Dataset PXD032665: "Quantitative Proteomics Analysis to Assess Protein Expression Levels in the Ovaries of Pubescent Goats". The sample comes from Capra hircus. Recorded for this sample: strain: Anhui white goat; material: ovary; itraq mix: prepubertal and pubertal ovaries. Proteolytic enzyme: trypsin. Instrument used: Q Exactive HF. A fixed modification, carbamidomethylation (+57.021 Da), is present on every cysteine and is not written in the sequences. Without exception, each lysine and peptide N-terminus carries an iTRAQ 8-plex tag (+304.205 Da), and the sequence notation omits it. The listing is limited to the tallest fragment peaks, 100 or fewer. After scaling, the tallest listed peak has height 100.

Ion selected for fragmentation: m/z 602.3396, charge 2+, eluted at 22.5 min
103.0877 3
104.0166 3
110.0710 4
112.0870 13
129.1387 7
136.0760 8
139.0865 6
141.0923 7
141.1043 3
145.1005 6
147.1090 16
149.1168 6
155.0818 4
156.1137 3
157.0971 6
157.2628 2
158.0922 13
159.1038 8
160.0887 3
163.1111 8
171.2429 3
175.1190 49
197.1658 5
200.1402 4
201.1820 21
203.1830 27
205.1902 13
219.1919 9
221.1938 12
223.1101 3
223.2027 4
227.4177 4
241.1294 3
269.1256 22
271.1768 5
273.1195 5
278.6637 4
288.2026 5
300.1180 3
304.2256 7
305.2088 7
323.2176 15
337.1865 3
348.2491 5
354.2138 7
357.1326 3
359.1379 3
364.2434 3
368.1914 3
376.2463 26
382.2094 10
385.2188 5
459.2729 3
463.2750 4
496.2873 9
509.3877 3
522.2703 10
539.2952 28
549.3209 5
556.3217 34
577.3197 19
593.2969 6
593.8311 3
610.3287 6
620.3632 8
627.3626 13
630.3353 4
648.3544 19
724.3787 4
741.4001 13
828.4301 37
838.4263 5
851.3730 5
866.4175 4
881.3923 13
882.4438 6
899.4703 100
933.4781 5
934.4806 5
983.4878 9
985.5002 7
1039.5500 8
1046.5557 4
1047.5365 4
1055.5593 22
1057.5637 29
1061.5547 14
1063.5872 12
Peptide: ASNAPGNLR
Certainty: near certain
Mods: only the fixed ones | Chemical formula: C43[13C]7H86N17[15N]O16 | Calculated mass: 1202.6674 Da | Share of listed intensity explained: 51% | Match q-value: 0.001 | Protein: DNA-dependent protein kinase catalytic subunit (PRKDC, A0A452EJK4) | Location: 3662-3670 | Taxon: Capra hircus | Order taken from the database: G6-N7
Annotated peaks:
175.1190,y1+ +R
288.2026,y2+ +L
459.2729,y4+ +GN
556.3217,y5+ +P
278.6637,y5++
627.3626,y6+ +A
741.4001,y7+ +N
828.4301,y8+ +S
376.2463,b1+ +A
463.2750,b2+ +S
577.3197,b3+ +N
648.3544,b4+ +A
158.0922,y1-NH3+
271.1768,y2-NH3+
385.2188,y3-NH3+
539.2952,y5-NH3+
610.3287,y6-NH3+
724.3787,y7-NH3+
899.4703,b7-NH3+
348.2491,a1+
549.3209,a3+
620.3632,a4+
593.8311,precursor-NH3++
155.0818,int(PG)
269.1256,int(PGN)
273.1195,int(SNA)
382.2094,int(PGNL)
112.0870,Imm-R-NH3